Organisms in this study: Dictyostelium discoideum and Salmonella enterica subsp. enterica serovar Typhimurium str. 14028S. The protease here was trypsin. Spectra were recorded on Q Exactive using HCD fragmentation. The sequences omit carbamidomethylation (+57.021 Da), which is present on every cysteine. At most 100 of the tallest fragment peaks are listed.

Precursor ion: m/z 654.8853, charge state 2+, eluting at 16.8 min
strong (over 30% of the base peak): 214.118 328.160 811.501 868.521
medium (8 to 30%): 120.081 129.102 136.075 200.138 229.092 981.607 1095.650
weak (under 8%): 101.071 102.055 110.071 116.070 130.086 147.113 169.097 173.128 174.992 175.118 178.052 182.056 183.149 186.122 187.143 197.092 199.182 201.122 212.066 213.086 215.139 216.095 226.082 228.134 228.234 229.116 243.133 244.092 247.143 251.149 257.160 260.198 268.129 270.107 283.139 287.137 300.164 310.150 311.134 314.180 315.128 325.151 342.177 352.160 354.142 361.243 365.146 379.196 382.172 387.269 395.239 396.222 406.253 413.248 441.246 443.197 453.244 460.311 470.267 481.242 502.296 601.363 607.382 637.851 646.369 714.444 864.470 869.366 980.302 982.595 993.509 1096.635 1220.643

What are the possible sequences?
VNNIGPIVDLVR
Confidence in the match: 0.99
Alternative assignments: nothing close

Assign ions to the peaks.
  175.118 y1
  186.122 a2
  197.092 b2-17
  200.138 int(NI-28)
  201.122 int(DL-28)
  214.118 b2
  228.134 int(NI)
  229.092 int(NN)
  229.116 int(DL)
  257.160 y2-17
  300.164 a3
  310.150 b3-18
  311.134 b3-17
  328.160 b3
  342.177 int(NNI)
  387.269 y3
  406.253 y7(2+)
  413.248 a4
  441.246 b4
  481.242 b5-17
  502.296 y4
  601.363 y5
  646.369 parent-17(2+)
  714.444 y6
  811.501 y7
  868.521 y8
  981.607 y9
  1095.650 y10

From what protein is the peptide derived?
von Willebrand factor A domain-containing protein DDB_G0286969 (DDB_G0286969, C7G046, Dictyostelium discoideum), residues 460 to 471.

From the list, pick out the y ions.
y1, y3, y4, y5, y6, y7, y8, y9 and y10.